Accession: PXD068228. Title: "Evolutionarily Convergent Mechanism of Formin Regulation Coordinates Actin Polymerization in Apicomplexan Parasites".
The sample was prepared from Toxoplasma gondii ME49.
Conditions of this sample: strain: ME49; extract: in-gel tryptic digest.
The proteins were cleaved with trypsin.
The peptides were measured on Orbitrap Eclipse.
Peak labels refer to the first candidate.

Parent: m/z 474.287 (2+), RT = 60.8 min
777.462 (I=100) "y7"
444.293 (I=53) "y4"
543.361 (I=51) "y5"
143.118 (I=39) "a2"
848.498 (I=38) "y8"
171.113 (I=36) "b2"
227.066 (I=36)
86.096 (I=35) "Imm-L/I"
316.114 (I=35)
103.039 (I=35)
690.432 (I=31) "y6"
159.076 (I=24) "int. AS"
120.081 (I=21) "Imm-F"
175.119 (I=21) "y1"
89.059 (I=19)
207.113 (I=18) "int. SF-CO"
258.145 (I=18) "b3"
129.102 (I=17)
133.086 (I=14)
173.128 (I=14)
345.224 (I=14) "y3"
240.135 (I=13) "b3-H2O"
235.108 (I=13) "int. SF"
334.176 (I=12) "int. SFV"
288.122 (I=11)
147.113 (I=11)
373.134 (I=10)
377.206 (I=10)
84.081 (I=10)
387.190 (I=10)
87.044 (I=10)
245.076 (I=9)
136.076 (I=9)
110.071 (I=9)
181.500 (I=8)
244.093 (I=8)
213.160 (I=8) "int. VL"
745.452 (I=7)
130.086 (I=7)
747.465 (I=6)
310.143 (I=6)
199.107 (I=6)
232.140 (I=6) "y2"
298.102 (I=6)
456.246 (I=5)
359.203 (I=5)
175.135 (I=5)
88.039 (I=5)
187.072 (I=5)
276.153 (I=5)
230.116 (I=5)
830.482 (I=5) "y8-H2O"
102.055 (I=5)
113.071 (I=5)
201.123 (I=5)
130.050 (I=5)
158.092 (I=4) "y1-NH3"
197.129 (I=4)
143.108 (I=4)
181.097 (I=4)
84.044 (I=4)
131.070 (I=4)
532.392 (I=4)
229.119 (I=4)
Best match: VASFVVLGR 99%
Modified residues: none | Formula: C44H74N12O11 | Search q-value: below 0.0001 | Source protein: Folate-binding protein YgfZ protein (TGME49_267560, S8EYW2) | Protein's organism: Toxoplasma gondii | Precursor neutral mass: 946.559 Da